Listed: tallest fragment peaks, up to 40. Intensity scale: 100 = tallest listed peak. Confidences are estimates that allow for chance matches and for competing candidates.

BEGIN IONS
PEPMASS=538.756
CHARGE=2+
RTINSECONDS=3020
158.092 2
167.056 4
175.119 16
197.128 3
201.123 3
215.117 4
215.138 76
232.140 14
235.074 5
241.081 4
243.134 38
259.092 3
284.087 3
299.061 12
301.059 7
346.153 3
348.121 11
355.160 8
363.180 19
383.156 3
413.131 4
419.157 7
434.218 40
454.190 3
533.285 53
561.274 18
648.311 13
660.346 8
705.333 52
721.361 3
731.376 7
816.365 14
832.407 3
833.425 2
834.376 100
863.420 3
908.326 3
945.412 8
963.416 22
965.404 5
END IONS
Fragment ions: 175.119 -> y1, 232.140 -> y2, 363.180 -> y3, 434.218 -> y4, 533.285 -> y5, 648.311 -> y6, 705.333 -> y7, 834.376 -> y8, 963.416 -> y9, 243.134 -> b2, 158.092 -> y1-NH3, 346.153 -> y3-NH3, 816.365 -> y8-H2O, 945.412 -> y9-H2O, 215.138 -> a2, 241.081 -> EE-H2O internal, 259.092 -> EE internal
Likeliest peptide: LEEGDVAMGR
Chance of being right: 99%
Modifications: none
Elemental formula: C43H73N13O17S
Theoretical neutral mass: 1075.4968 Da
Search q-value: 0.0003
Neutral mass: 1075.497 Da

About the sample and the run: organism=Rattus norvegicus. Cleavage enzyme: trypsin. The spectra come from Q Exactive, and fragmentation was by HCD.